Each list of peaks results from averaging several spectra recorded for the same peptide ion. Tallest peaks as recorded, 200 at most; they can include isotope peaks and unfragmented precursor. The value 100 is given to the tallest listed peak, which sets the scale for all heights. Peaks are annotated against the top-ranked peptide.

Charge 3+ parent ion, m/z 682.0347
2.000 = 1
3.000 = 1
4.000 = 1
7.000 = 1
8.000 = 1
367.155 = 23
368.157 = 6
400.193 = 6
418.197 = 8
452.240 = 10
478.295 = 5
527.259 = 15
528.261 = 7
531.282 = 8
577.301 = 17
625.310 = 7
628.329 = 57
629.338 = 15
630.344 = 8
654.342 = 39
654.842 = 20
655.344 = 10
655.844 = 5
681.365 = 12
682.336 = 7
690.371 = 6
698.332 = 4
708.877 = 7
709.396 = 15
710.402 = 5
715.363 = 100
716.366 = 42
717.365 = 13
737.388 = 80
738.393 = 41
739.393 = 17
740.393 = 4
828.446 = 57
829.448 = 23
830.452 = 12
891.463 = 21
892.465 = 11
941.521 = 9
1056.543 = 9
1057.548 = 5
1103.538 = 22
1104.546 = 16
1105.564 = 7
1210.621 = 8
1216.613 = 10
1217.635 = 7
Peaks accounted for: [(418.197, "y3"), (531.282, "y4"), (628.329, "y5"), (715.363, "y6"), (828.446, "y7"), (941.521, "y8"), (1056.543, "y9"), (577.301, "y10^2"), (1210.621, "y11"), (654.342, "y12^2"), (527.259, "b5"), (737.388, "b7"), (891.463, "b9"), (1103.538, "b11"), (1216.613, "b12"), (400.193, "y3-H2O"), (698.332, "y6-NH3"), (709.396, "a7"), (367.155, "int. PGPD"), (368.157, "int. PGPD 13C"), (528.261, "b5 13C"), (629.338, "y5 13C"), (630.344, "y5 13C2"), (654.842, "y12^2 13C"), (655.344, "y12^2 13C2"), (655.844, "y12^2 13C3"), (710.402, "a7 13C"), (716.366, "y6 13C"), (717.365, "y6 13C2"), (738.393, "b7 13C"), (739.393, "b7 13C2"), (740.393, "b7 13C3"), (829.448, "y7 13C"), (830.452, "y7 13C2"), (892.465, "b9 13C"), (1057.548, "y9 13C"), (1104.546, "b11 13C"), (1105.564, "b11 13C2"), (1217.635, "b12 13C")]
Proposed peptide: LPGC(cam)VPIPGPDIISPLQDR
Assignment confidence: near certain
Mods: carbamidomethylation on C4 | Theoretical neutral mass: 2043.0823 Da | Bond coverage: 11 of 18 | Order not shown by the fragments: L1-V5, P6-I7, Q17-R19

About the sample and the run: The origin of the sample is Zea mays. Fragmentation mode: CID.